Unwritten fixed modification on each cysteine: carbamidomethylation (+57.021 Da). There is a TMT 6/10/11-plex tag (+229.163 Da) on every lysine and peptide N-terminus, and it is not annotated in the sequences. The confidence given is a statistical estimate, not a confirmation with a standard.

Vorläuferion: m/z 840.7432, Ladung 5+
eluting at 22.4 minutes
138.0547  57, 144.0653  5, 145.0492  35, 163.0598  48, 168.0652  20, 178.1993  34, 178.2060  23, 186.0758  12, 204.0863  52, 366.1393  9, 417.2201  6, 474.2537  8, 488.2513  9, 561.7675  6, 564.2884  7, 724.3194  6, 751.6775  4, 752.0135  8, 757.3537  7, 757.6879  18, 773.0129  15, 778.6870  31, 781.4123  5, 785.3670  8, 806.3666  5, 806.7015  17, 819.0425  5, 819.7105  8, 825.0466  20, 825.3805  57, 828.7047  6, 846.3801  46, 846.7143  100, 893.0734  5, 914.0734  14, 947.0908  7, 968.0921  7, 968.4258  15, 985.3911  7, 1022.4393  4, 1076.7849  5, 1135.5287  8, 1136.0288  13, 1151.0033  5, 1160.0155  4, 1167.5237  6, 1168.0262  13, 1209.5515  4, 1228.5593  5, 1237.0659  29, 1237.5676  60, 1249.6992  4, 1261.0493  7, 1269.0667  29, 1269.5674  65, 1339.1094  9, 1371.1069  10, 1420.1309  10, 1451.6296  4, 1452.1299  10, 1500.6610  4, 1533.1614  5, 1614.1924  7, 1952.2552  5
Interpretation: RHEEGHM[Oxidation]LN[Glycan:HexNAc2Hex9]CTCFGQGR selected as M+1
Posterior probability: 0.90
Modifications: oxidation on M7 and an N-glycan of composition HexNAc2Hex9 on N9
Molecular formula: C161[13C]4H265N34[15N]O85S3
Theoretical neutral mass: 4197.6756 Da
Explained intensity: 50%
Backbone bonds with an ion: 7 of 16
Protein match: Fibronectin (Fn1, P11276)
Position in protein: 534-550
Species: Mus musculus
Precursor neutral mass: 4198.680 Da (M+1 peak)
What each peak is: 138.0547 -> HexNAc fragment oxonium; 144.0653 -> HexNAc fragment oxonium; 168.0652 -> HexNAc-2H2O oxonium; 186.0758 -> HexNAc-H2O oxonium; 204.0863 -> HexNAc oxonium; 366.1393 -> HexHexNAc oxonium; 417.2201 -> y4; 488.2513 -> b6++; 561.7675 -> b7++; 564.2884 -> y5; 724.3194 -> y6; 778.6870 -> Y0+++; 781.4123 -> b4; 846.3801 -> Y1+++; 846.7143 -> Y1+++ M+1; 914.0734 -> Y2+++; 968.0921 -> Y3+++; 968.4258 -> Y3+++ M+1; 985.3911 -> y8; 1167.5237 -> Y0++; 1168.0262 -> Y0++ M+1; 1269.0667 -> Y1++; 1269.5674 -> Y1++ M+1; 1451.6296 -> Y3++; 1452.1299 -> Y3++ M+1

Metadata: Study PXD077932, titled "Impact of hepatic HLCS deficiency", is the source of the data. In terms of species, the sample is from Mus musculus. Study of how liver-specific loss of the biotin ligase Hlcs, which removes all biotin-dependent carboxylation, changes the liver proteome. Livers of 24 h fasted Hlcs floxed mice injected with eGFP (control) or iCre virus were pooled in one TMT 10-plex set and fractionated into 24 fractions. The sample: run type: fraction series; material: liver; genotype: Hlcs floxed; time: 24 h fasted; tmt mix: eGFP-injected control and iCre-injected Hlcs liver knockout; fraction: 8. Digestion: trypsin. Instrument: Orbitrap Fusion Lumos (fragmentation by HCD).